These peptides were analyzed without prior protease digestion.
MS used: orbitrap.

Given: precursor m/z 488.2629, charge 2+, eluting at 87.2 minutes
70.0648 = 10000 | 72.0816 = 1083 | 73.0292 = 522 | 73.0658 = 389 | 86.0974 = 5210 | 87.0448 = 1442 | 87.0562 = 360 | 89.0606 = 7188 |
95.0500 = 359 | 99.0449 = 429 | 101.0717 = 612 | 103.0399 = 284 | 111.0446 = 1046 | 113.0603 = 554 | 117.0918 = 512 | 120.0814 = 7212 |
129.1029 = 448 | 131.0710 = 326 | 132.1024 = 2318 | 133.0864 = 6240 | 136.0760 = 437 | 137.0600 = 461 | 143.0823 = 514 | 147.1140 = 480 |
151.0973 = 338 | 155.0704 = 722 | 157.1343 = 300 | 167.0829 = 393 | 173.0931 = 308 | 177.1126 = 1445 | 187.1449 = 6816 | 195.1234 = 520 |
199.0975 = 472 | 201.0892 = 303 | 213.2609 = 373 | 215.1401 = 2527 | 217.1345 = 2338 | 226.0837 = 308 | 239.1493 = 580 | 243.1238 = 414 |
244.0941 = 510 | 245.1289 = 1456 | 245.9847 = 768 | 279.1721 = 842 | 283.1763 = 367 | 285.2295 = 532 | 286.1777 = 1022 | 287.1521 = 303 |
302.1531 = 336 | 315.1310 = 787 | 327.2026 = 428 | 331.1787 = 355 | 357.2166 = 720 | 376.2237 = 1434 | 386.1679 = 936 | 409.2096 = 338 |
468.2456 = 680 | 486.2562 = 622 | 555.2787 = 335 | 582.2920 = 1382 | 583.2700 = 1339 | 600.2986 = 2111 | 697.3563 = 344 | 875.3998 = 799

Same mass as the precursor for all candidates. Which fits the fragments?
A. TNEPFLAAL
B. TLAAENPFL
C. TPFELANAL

Answer: B
The b and y ions that match come to 1 for A, 9 for B and 1 for C.

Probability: 99%
Matched peaks:
| m/z | ion |
|---|---|
| 70.0648 | imm P |
| 86.0974 | imm L/I |
| 87.0562 | imm N |
| 120.0814 | imm F |
| 132.1024 | y(1)+ |
| 143.0823 | AA internal |
| 173.0931 | AE-CO internal |
| 187.1449 | a(2)+ |
| 201.0892 | AE internal |
| 215.1401 | b(2)+ |
| 217.1345 | PF-CO internal |
| 226.0837 | EN-H2O internal |
| 244.0941 | EN internal |
| 245.1289 | PF internal |
| 279.1721 | y(2)+ |
| 286.1777 | b(3)+ |
| 315.1310 | AEN internal |
| 357.2166 | b(4)+ |
| 376.2237 | y(3)+ |
| 386.1679 | AAEN internal |
| 468.2456 | b(5)-H2O+ |
| 486.2562 | b(5)+ |
| 582.2920 | b(6)-H2O+ |
| 583.2700 | b(6)-NH3+ |
| 600.2986 | b(6)+ |
| 697.3563 | b(7)+ |